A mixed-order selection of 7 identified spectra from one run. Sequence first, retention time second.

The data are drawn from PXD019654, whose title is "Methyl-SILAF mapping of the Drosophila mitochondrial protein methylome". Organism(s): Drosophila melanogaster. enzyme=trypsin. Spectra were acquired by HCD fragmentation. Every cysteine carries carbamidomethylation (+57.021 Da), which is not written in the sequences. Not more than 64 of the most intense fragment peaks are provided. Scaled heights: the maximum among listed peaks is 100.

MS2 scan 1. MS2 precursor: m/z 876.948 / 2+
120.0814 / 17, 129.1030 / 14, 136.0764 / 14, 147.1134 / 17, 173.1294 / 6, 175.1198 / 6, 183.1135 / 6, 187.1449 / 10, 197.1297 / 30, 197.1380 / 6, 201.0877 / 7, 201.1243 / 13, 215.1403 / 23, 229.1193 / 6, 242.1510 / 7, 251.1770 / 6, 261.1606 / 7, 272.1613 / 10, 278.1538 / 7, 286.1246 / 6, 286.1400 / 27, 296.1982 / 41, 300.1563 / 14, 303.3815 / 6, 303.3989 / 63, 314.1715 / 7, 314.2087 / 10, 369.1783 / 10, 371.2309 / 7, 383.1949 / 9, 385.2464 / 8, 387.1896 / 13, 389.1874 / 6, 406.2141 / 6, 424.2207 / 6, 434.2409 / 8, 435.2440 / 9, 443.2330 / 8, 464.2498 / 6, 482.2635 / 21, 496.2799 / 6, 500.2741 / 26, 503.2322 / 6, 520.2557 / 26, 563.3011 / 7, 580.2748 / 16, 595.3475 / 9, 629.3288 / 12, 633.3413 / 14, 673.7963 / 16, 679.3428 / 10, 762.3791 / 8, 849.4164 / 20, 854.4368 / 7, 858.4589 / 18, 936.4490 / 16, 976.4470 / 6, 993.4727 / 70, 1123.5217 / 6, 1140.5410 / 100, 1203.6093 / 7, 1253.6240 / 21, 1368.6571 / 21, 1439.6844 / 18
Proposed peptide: LTVADIFGSSEINQMK (confidence 99%)
Ions assigned: [(147.11, "y1"), (278.15, "y2"), (406.21, "y3"), (520.26, "y4"), (633.34, "y5"), (762.38, "y6"), (849.42, "y7"), (936.45, "y8"), (993.47, "y9"), (1140.54, "y10"), (1253.62, "y11"), (1368.66, "y12"), (1439.68, "y13"), (215.14, "b2"), (314.21, "b3"), (385.25, "b4"), (500.27, "b5"), (129.10, "y1-18"), (389.19, "y3-17"), (503.23, "y4-17"), (976.45, "y9-17"), (1123.52, "y10-17"), (197.13, "b2-18"), (296.20, "b3-18"), (482.26, "b5-18"), (595.35, "b6-18"), (187.14, "a2"), (173.13, "int. TV-28"), (183.11, "int. TV-18"), (201.12, "int. TV"), (229.12, "int. DI"), (261.16, "int. IF"), (272.16, "int. TVA"), (286.14, "int. VAD"), (300.16, "int. ADI"), (387.19, "int. TVAD"), (120.08, "imm F")]
Eluted at 132.4 min

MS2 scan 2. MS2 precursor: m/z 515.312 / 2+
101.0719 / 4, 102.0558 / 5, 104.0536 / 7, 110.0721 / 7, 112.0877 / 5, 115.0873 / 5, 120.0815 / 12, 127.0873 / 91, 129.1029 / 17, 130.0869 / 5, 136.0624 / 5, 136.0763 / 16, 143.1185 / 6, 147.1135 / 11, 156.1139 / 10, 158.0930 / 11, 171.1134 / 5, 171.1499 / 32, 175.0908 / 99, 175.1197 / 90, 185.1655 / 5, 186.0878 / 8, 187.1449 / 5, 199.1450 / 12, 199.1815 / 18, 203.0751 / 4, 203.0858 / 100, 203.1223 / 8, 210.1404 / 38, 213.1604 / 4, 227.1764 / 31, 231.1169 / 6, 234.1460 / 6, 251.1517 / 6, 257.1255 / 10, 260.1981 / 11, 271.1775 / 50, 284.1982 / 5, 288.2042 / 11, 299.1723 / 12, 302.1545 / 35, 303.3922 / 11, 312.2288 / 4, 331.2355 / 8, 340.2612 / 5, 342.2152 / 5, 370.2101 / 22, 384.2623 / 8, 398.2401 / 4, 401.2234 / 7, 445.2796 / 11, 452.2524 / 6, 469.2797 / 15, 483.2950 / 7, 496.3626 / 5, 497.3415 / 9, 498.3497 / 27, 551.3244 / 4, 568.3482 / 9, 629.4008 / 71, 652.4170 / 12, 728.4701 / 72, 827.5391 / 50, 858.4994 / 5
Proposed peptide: AMVVLANAIK (confidence 99%)
Ions assigned: [(147.11, "y1"), (260.20, "y2"), (331.24, "y3"), (445.28, "y4"), (629.40, "y6"), (728.47, "y7"), (827.54, "y8"), (203.09, "b2"), (302.15, "b3"), (401.22, "b4"), (129.10, "y1-18"), (130.09, "y1-17"), (175.09, "a2"), (158.09, "int. AN-28"), (171.15, "int. VV-28"), (185.17, "int. VL-28"), (186.09, "int. AN"), (199.15, "int. VV"), (203.12, "int. MV-28"), (213.16, "int. VL"), (231.12, "int. MV"), (257.13, "int. ANA"), (284.20, "int. VLA"), (299.17, "int. LAN"), (312.23, "int. VVL"), (370.21, "int. LANA"), (398.24, "int. VLAN"), (104.05, "imm M")]
Eluted at 97.3 min

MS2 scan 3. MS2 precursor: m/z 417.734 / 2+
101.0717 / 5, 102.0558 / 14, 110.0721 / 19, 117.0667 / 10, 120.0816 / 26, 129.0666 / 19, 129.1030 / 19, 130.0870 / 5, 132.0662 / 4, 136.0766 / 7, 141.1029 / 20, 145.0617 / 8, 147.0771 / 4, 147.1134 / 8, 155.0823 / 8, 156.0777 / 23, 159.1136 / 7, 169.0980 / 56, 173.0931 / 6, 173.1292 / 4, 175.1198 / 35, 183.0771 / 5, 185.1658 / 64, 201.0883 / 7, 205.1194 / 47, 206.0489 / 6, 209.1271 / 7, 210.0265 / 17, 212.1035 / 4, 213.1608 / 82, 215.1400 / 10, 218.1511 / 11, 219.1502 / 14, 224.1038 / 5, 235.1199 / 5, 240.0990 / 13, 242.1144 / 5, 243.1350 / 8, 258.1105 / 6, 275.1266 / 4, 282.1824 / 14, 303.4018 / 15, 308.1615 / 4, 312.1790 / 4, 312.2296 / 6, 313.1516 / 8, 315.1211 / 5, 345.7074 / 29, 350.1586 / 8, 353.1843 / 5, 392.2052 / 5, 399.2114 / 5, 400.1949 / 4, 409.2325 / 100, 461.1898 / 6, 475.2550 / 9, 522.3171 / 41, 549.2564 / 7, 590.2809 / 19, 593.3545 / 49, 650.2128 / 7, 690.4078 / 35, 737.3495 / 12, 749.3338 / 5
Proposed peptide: GSPALPHR (confidence 99%)
Ions assigned: [(175.12, "y1"), (312.18, "y2"), (409.23, "y3"), (522.32, "y4"), (593.35, "y5"), (690.41, "y6"), (345.71, "y6^2"), (145.06, "b2"), (242.11, "b3"), (313.15, "b4"), (392.21, "y3-17"), (224.10, "b3-18"), (117.07, "a2"), (282.18, "int. PAL"), (110.07, "imm H")]
Eluted at 48.5 min

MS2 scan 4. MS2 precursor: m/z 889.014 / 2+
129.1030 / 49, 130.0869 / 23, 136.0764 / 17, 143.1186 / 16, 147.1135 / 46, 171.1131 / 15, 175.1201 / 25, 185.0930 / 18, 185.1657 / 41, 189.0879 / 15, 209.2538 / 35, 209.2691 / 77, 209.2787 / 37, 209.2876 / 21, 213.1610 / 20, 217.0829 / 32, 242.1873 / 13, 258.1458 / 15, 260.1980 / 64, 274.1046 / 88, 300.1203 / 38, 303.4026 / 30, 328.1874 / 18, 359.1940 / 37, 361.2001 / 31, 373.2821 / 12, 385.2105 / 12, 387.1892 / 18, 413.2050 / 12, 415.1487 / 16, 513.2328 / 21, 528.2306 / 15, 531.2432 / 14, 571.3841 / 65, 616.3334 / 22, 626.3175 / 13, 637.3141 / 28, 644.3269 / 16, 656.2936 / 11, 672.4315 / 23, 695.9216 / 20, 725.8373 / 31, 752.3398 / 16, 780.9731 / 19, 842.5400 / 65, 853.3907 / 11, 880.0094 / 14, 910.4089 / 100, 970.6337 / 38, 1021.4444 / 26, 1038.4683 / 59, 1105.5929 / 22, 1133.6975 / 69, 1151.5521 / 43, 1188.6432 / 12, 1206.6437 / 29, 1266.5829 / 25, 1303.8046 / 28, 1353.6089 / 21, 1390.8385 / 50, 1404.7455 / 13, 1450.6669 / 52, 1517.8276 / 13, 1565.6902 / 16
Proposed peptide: SEGISGIYKGLTPTILK (confidence 99%)
Ions assigned: [(147.11, "y1"), (260.20, "y2"), (373.28, "y3"), (571.38, "y5"), (672.43, "y6"), (842.54, "y8"), (970.63, "y9"), (1133.70, "y10"), (1303.80, "y12"), (1390.84, "y13"), (695.92, "y13^2"), (780.97, "y15^2"), (217.08, "b2"), (274.10, "b3"), (387.19, "b4"), (531.24, "b6"), (644.33, "b7"), (1105.59, "b11"), (1206.64, "b12"), (1404.75, "b14"), (1517.83, "b15"), (129.10, "y1-18"), (130.09, "y1-17"), (242.19, "y2-18"), (513.23, "b6-18"), (626.32, "b7-18"), (189.09, "a2"), (359.19, "a4"), (616.33, "a7"), (880.01, "prec-18^2"), (143.12, "int. GI-28"), (171.11, "int. GI"), (258.15, "int. GIS"), (136.08, "imm Y")]
Probably co-isolated: LVDPSDLQGTDFEWR (2+), giving y1 175.12, b2 213.16, b3 328.19, y2 361.20, y4 637.31, y5 752.34, y6 853.39, y7 910.41, y8 1038.47, y9 1151.55, y10 1266.58, y11 1353.61, y12 1450.67, y13 1565.69
Eluted at 118.2 min

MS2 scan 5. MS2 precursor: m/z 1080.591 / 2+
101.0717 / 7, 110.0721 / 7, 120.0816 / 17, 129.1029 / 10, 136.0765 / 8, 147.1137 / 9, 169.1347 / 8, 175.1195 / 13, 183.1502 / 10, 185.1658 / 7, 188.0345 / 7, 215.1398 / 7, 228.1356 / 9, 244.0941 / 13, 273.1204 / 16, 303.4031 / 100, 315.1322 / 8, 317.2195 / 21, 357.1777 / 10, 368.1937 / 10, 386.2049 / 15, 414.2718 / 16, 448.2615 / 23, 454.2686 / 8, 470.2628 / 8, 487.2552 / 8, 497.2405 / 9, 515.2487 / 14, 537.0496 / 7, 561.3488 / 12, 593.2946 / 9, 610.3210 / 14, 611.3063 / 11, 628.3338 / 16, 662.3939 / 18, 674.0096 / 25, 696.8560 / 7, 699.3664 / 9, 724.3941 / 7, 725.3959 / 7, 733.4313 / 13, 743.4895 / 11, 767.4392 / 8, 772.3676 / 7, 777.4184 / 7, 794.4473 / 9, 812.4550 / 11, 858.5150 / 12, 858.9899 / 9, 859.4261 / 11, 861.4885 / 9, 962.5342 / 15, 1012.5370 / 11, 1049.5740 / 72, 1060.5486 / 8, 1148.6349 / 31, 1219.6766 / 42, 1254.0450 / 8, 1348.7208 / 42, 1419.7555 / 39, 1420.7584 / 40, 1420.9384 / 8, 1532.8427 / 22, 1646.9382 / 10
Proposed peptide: GTNLELLAEAVSTQATLMGLK (confidence 99%)
Ions assigned: [(147.11, "y1"), (317.22, "y3"), (448.26, "y4"), (561.35, "y5"), (662.39, "y6"), (733.43, "y7"), (861.49, "y8"), (962.53, "y9"), (1049.57, "y10"), (1148.63, "y11"), (1219.68, "y12"), (1348.72, "y13"), (1419.76, "y14"), (1532.84, "y15"), (273.12, "b3"), (386.20, "b4"), (515.25, "b5"), (628.33, "b6"), (812.46, "b8"), (1012.54, "b10"), (129.10, "y1-18"), (368.19, "b4-18"), (497.24, "b5-18"), (610.32, "b6-18"), (611.31, "b6-17"), (724.39, "b7-17"), (794.45, "b8-18"), (487.26, "a5"), (215.14, "int. TL"), (228.14, "int. NL"), (357.18, "int. NLE"), (470.26, "int. NLEL"), (101.07, "imm Q"), (1420.76, "y14 iso1")]
Eluted at 144.5 min

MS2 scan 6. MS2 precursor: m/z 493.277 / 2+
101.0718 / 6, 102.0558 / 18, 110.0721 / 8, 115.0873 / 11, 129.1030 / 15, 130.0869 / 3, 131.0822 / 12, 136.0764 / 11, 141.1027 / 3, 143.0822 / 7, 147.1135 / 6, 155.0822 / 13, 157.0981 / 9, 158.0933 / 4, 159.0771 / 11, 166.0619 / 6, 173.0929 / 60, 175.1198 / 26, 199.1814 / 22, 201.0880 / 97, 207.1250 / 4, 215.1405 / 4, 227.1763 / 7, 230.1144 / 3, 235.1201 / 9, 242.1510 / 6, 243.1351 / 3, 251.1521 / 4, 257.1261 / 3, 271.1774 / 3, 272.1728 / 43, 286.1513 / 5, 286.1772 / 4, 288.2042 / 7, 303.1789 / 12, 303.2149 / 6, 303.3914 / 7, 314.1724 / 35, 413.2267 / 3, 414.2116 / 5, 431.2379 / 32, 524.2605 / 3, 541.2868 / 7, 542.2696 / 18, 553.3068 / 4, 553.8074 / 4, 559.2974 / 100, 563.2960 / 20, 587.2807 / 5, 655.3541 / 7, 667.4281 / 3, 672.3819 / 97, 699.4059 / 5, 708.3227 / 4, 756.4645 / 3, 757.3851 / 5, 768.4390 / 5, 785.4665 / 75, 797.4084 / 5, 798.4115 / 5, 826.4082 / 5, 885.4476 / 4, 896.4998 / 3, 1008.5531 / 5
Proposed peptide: AELLQQQR (confidence 99%)
Ions assigned: [(175.12, "y1"), (303.18, "y2"), (431.24, "y3"), (559.30, "y4"), (672.38, "y5"), (785.47, "y6"), (201.09, "b2"), (314.17, "b3"), (158.09, "y1-17"), (286.15, "y2-17"), (413.23, "y3-18"), (414.21, "y3-17"), (541.29, "y4-18"), (542.27, "y4-17"), (655.35, "y5-17"), (768.44, "y6-17"), (896.50, "y7-18"), (173.09, "a2"), (286.18, "a3"), (199.18, "int. LL-28"), (215.14, "int. EL-28"), (227.18, "int. LL"), (242.15, "int. LQ"), (243.14, "int. EL"), (257.13, "int. QQ"), (101.07, "imm Q"), (102.06, "imm E")]
Eluted at 57.6 min

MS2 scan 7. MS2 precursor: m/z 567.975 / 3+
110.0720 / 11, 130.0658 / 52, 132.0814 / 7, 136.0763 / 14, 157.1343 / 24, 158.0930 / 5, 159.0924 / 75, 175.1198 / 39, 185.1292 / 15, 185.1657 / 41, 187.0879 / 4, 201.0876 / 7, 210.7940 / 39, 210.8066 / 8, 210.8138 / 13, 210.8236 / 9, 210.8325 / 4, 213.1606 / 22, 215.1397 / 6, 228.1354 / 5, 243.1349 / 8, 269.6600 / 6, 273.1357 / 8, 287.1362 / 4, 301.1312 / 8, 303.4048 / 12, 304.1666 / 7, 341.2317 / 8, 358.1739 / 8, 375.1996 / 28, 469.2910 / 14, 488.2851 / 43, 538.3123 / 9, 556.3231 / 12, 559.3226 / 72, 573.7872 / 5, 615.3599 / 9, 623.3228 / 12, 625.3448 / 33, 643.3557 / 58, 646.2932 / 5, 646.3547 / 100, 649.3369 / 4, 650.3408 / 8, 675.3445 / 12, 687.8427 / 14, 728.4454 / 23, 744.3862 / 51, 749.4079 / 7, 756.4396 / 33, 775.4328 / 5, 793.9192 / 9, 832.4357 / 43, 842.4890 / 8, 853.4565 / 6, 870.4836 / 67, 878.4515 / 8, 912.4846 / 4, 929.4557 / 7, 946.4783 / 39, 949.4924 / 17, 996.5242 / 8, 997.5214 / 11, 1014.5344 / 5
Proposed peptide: RIAQSSINWSALAER (confidence 99%)
Ions assigned: [(175.12, "y1"), (304.17, "y2"), (375.20, "y3"), (488.29, "y4"), (559.32, "y5"), (646.35, "y6"), (832.44, "y7"), (946.48, "y8"), (341.23, "b3"), (469.29, "b4"), (556.32, "b5"), (643.36, "b6"), (756.44, "b7"), (870.48, "b8"), (158.09, "y1-17"), (287.14, "y2-17"), (358.17, "y3-17"), (929.46, "y8-17"), (538.31, "b5-18"), (269.66, "b5-18^2"), (625.34, "b6-18"), (853.46, "b8-17"), (615.36, "a6"), (728.45, "a7"), (842.49, "a8"), (157.13, "int. IA-28"), (185.13, "int. IA"), (201.09, "int. AE"), (228.14, "int. IN"), (273.14, "int. NW-28"), (301.13, "int. NW"), (159.09, "imm W")]
Eluted at 102.3 min